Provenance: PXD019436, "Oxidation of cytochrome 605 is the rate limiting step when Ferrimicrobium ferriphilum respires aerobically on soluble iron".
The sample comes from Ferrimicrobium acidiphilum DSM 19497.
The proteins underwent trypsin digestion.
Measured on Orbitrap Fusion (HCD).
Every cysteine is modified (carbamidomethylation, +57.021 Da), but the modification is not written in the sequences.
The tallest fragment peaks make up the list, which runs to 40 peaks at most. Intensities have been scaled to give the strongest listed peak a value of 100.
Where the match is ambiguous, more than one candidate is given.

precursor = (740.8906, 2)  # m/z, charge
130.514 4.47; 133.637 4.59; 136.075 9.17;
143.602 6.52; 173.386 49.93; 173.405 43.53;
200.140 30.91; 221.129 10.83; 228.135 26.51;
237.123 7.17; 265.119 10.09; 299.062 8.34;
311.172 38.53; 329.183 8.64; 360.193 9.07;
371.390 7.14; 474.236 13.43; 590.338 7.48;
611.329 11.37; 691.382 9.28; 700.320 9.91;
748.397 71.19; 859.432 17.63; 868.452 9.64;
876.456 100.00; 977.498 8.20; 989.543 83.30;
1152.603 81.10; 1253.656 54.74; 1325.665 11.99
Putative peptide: NLTYLQGTTNVTR 99%
Modified residues: none; Molecular formula: C63H105N19O22; Calculated monoisotopic mass: 1479.7682 Da; Precursor error: -1.0 ppm; Cleavages seen: 6 of 12; Species: Ferrimicrobium acidiphilum; Cleavage: one end was not made by the enzyme; Stretches of unproven order: N1-L2, T8-R13
Ion assignments: imm. Y (136.075), a2 (200.140), b2 (228.135), int TY-CO (237.123), int TY (265.119), b3-H2O (311.172), b3 (329.183), b4-H2O (474.236), y6 (691.382), y7 (748.397), y8-NH3 (859.432), y8 (876.456), y9 (989.543), y10 (1152.603), y11 (1253.656)